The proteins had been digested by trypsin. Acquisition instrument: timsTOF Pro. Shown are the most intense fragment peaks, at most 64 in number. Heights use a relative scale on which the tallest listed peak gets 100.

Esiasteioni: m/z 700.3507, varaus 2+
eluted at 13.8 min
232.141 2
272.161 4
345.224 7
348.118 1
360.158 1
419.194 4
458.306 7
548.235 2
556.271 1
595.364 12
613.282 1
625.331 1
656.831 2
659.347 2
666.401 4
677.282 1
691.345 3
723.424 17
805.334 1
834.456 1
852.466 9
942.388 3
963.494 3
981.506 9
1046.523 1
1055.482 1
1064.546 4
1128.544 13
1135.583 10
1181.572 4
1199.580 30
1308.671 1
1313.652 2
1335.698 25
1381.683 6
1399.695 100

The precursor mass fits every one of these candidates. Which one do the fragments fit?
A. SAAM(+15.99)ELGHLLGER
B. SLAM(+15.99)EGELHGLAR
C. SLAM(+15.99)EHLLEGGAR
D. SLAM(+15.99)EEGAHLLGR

D (SLAM(+15.99)EEGAHLLGR). Tally of matched b and y ions: 1 for A, 9 for B, 8 for C and 18 for D.

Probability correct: 0.99
Annotation:
  232.141 y2
  272.161 b3
  345.224 y3
  419.194 b4
  458.306 y4
  548.235 b5
  595.364 y5
  613.282 b6-64
  656.831 y12^2
  666.401 y6
  677.282 b6
  691.345 precursor-18^2
  723.424 y7
  805.334 b8
  834.456 y8-18
  852.466 y8
  942.388 b9
  963.494 y9-18
  981.506 y9
  1055.482 b10
  1064.546 y10-64
  1128.544 y10
  1135.583 y11-64
  1181.572 y11-18
  1199.580 y11
  1399.695 precursor